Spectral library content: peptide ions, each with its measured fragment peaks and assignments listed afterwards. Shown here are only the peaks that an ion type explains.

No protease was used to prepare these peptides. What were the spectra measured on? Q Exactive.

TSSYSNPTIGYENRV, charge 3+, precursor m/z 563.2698
peak 161.0924 / 14 [a2]
peak 171.0768 / 5 [b2-H2O]
peak 189.0874 / 14 [b2]
peak 258.1090 / 4 [b3-H2O]
peak 340.6716 / 2 [y5^2+]
peak 388.2287 / 16 [y3]
peak 407.1571 / 3 [internal YEN]
peak 421.1727 / 2 [b4-H2O]
peak 517.2744 / 17 [y4]
peak 622.2449 / 7 [b6-H2O]
peak 640.2542 / 6 [b6]
peak 680.3361 / 16 [y5]
peak 720.3332 / 2 [y6-NH3]
peak 737.3589 / 100 [y6]
peak 820.3480 / 6 [b8-H2O]
peak 850.4431 / 47 [y7]
peak 951.4896 / 5 [y8]
peak 1030.5377 / 8 [y9-H2O]
peak 1048.5469 / 10 [y9]
P(correct): 0.99